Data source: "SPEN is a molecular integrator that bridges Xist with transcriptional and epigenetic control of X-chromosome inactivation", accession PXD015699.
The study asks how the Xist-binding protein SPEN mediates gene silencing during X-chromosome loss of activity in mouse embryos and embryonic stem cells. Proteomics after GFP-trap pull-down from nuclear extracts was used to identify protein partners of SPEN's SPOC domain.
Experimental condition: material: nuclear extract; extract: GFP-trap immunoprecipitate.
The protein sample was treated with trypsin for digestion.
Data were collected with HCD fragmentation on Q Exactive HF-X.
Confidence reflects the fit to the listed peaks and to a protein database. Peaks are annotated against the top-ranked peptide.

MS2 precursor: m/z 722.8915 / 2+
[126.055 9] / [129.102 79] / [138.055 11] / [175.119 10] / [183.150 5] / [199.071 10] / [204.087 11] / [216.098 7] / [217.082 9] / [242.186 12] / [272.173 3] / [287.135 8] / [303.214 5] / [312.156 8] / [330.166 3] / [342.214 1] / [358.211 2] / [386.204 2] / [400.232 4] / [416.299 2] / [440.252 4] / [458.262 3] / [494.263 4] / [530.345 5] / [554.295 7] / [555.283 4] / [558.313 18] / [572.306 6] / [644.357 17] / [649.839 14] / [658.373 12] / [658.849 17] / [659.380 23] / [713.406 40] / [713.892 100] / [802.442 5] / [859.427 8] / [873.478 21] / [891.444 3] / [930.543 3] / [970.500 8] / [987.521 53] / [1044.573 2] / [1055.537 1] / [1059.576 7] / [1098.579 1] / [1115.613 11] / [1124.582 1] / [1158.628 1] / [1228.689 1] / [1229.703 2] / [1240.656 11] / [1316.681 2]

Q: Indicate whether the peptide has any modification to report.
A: No modification to report.

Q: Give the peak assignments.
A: 129.102 -> y1-18, 199.071 -> b2-18, 217.082 -> b2, 242.186 -> int. LK, 303.214 -> y2, 312.156 -> b3-18, 330.166 -> b3, 342.214 -> int. KNV, 416.299 -> y3, 440.252 -> b4-18, 458.262 -> b4, 494.263 -> y8^2, 530.345 -> y4, 554.295 -> b5-18, 555.283 -> b5-17, 558.313 -> y9^2, 572.306 -> b5, 649.839 -> b11^2, 658.373 -> y11^2, 659.380 -> y5, 713.892 -> p-18^2, 873.478 -> y7, 970.500 -> y8-17, 987.521 -> y8, 1098.579 -> y9-17, 1115.613 -> y9, 1228.689 -> y10

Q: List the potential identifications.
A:
* ESLKNVDENIRK (confidence 0.99)

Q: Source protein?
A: Pinin (Pnn, O35691), residues 17 to 28.

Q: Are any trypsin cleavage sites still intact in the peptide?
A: 2; cleavage was missed after K4 and R11.

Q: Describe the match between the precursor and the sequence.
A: Theory gives m/z 722.8914; the error is then +0.2 ppm.